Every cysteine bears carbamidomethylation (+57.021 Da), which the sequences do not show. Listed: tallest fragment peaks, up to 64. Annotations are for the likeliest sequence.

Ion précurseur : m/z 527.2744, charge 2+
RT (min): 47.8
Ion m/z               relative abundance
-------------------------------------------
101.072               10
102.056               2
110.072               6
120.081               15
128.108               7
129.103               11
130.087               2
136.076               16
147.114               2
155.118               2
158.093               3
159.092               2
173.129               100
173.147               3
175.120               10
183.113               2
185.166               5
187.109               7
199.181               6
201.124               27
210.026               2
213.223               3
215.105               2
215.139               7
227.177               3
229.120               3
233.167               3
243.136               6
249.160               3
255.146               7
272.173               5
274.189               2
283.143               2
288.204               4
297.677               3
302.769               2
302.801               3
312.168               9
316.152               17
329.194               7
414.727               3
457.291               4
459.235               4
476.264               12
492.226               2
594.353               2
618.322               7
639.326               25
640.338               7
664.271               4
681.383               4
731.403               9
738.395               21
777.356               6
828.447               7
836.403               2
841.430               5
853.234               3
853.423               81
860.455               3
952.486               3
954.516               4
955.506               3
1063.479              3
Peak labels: y1 = 175.120 | y2 = 272.173 | y3 = 329.194 | y4 = 476.264 | y5 = 639.326 | y6 = 738.395 | y7 = 853.423 | y8 = 952.486 | b2 = 201.124 | b3 = 316.152 | y1-NH3 = 158.093 | y2-NH3 = 255.146 | y3-NH3 = 312.168 | y4-NH3 = 459.235 | y7-NH3 = 836.403 | b2-H2O = 183.113 | a2 = 173.129 | internal VD-CO = 187.109 | internal VD = 215.105 | imm(F) = 120.081 | imm(Y) = 136.076
Proposed peptide: TVDVYFGPR 99%
PTMs: none | Elemental formula: C49H72N12O14 | Monoisotopic mass: 1052.5291 Da | Mass error: +4.9 ppm | Share of listed intensity explained: 68% | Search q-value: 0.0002 | Precursor neutral mass: 1052.534 Da

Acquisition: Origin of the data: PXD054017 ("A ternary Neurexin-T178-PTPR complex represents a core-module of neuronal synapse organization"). The study's record names Mus musculus and Rattus norvegicus. Protease: trypsin. Acquired with HCD fragmentation.